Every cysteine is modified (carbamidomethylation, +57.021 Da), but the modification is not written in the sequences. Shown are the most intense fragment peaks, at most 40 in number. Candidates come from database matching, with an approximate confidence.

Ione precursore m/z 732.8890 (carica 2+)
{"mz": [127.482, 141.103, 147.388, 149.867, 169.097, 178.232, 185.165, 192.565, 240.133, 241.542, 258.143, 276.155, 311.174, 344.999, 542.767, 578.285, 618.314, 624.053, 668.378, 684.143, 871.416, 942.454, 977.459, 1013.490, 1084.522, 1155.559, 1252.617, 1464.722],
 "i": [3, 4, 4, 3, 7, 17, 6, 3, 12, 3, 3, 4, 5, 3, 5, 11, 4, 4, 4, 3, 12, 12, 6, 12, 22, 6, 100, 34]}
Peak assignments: 141.103 [PA-CO internal], 169.097 [PA internal], 185.165 [a2], 240.133 [PAA internal], 258.143 [y2-H2O], 276.155 [y2], 311.174 [PAAA internal], 542.767 [y10^2+], 578.285 [y11^2+], 871.416 [y7], 942.454 [y8], 1013.490 [y9], 1084.522 [y10], 1155.559 [y11], 1252.617 [y12]
First choice: LVPAAAATHDLEEK 99%
Mods: none
Formula: C64H105N17O22
Matched intensity: 71%
Backbone bonds with an ion: 7 of 13
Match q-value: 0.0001
Organism: Trichoplusia ni
Residues whose order the peaks leave open: L1-V2, T8-E12, E13-K14

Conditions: Species in the dataset: Spodoptera frugiperda and Trichoplusia ni. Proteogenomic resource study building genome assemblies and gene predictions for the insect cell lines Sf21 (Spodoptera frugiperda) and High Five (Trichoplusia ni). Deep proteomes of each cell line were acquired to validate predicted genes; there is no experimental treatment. Enzyme: trypsin. Fragment peaks have been charge-reduced to 1+ wherever their charge could be determined.